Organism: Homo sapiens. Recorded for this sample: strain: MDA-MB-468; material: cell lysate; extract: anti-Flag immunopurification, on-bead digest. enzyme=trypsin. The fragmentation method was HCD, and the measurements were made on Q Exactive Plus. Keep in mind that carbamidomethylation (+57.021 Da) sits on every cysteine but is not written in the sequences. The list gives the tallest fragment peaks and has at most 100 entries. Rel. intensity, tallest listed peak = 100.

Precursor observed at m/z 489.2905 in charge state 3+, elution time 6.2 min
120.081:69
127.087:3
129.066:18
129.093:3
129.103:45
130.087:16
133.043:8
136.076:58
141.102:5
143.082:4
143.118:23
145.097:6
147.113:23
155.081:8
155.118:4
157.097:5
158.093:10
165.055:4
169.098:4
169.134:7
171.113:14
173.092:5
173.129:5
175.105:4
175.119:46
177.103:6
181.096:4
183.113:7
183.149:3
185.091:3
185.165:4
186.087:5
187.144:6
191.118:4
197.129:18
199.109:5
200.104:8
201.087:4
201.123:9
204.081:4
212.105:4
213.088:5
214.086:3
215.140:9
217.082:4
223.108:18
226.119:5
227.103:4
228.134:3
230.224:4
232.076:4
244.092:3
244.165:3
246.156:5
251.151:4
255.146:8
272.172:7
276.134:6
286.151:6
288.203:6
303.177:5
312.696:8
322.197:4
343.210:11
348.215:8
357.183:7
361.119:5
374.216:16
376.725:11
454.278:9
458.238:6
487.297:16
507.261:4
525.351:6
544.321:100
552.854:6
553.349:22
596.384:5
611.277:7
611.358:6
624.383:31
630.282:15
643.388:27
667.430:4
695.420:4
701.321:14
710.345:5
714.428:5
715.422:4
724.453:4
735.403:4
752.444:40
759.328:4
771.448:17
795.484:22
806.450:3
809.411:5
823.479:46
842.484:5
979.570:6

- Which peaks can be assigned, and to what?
    175.119 y1 +R
  303.177 y2 +Q
  374.216 y3 +A
  487.297 y4 +L
  544.321 y5 +G
  643.388 y6 +V
  322.197 y6^2+
  714.428 y7 +A
  771.448 y8 +G
  842.484 y9 +A
  454.278 b4
  553.349 b5 +V
  624.383 b6 +A
  312.696 b6^2+
  695.420 b7 +A
  348.215 b7^2+
  752.444 b8 +G
  376.725 b8^2+
  823.479 b9 +A
  979.570 b11 +VG
  158.093 y1-NH3
  286.151 y2-NH3
  806.450 b9-NH3
  525.351 a5
  596.384 a6
  667.430 a7
  724.453 a8
  795.484 a9
  129.066 int. AG
  129.103 int. VG-CO
  143.082 int. AA
  143.118 int. VA-CO
  157.097 int. VG
  169.134 int. PV-CO
  171.113 int. VA
  197.129 int. PV
  200.104 int. AQ
  228.134 int. GAV

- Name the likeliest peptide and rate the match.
  TRPVVAAGAVGLAQR
Confidence: 0.99
Close rivals: n/a